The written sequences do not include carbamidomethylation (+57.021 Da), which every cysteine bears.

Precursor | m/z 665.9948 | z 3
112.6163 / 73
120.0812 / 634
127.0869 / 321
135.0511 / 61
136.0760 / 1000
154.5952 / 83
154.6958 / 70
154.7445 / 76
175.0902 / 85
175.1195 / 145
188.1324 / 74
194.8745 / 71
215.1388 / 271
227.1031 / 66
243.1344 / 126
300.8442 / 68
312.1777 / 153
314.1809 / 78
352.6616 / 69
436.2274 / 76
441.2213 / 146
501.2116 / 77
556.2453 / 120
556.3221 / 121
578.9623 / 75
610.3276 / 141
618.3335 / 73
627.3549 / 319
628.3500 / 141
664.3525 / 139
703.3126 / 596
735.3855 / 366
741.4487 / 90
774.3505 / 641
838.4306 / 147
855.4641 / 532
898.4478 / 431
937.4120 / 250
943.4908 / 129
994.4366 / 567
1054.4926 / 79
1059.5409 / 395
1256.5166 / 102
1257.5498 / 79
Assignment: RVEK[Carbamyl]AIDFGYAFDEHR [fairly high, 85%] or [Carbamyl]-RVEKAIDFGYAFDEHR [very low, 5%]
The fragments leave the site open.
Mods: carbamylation on K4
Formula: C89H130N26O27
Theoretical neutral mass: 1994.9599 Da
Precursor error: +1.3 ppm
Explained intensity: 65%
Cleavages seen: 12 of 15
Observed mass: 1994.963 Da
Residues whose order the peaks leave open: R1-K4
Fragment assignments, taking the likeliest candidate:
  136.0760 imm. Y
  774.3505 y6
  120.0812 b2-NH3^2
  703.3126 y5
  994.4366 y8
  855.4641 b7
  1059.5409 b9
  627.3549 b5
  937.4120 y7
  312.1777 y2
  838.4306 b7-NH3
  441.2213 y3
  175.1195 y1
  610.3276 b5-NH3
  556.3221 b4
  556.2453 y4
  1256.5166 y10
  314.1809 b5^2

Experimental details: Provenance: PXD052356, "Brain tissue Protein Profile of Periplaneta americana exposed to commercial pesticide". Sample from Periplaneta americana. Brain lysate in urea/thiourea buffer, TCEP/DTT reduction, trypsin digestion, desalting; EASY-nLC 1200 with PepMap C18 50 cm column, 60 min gradient; Q Exactive Plus Orbitrap, m/z 350-2000. Sample conditions: material: brain tissue; treatment: commercial pesticide (Laxman Rekha). Protein cleavage by trypsin. Fragmentation mode: HCD.